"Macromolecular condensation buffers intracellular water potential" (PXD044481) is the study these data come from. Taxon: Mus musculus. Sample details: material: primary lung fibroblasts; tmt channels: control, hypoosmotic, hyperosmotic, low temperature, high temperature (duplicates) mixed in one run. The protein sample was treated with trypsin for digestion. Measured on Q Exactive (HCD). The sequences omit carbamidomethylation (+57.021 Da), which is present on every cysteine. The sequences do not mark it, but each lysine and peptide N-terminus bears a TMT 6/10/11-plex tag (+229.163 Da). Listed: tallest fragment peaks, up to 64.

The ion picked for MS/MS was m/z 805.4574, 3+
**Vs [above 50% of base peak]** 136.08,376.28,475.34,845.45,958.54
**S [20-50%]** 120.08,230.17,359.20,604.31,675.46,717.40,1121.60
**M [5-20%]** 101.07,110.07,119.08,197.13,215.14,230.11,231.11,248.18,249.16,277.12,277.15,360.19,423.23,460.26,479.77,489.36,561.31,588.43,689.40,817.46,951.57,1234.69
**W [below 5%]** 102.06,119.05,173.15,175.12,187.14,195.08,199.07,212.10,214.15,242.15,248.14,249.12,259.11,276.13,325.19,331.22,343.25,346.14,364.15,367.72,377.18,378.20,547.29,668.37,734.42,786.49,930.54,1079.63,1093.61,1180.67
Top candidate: TESGLQIYLTQFESLVK
Estimated confidence: very strong
Competing matches: none in contention
PTMs: only the fixed ones
Molecular formula: C105[13C]8H182N22[15N]2O33
Mass error: -0.3 ppm
Backbone bonds with an ion: 15 of 16
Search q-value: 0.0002
Source protein: Endothelial protein C receptor (Procr, Q64695)
Location: 81-97
Protein's organism: Mus musculus
Neutral mass: 2413.350 Da
Residues whose order the peaks leave open: F12-E13
Peak labels:
101.07  Imm-Q
102.06  Imm-E
120.08  Imm-F
136.08  Imm-Y
187.14  int LT-CO
197.13  int LT-H2O
212.10  int TQ-H2O
214.15  int LQ-CO
215.14  int LT
230.11  int TQ
230.17  cleaved tag
242.15  int LQ
248.14  int QF-CO
249.12  int FE-CO
249.16  int IY-CO
259.11  int FE-H2O
276.13  int QF
277.12  int FE
277.15  int IY
331.22  b1
346.14  int FES-H2O
360.19  int YLT-H2O
364.15  int FES
376.28  y1
377.18  int TQF
378.20  int YLT
460.26  b2
475.34  y2
547.29  b3
588.43  y3
604.31  b4
675.46  y4
689.40  a5
717.40  b5
786.49  y5-H2O
817.46  a6
845.45  b6
930.54  a7
951.57  y6
958.54  b7
1079.63  y7
1093.61  a8
1121.60  b8
1180.67  y8
1234.69  b9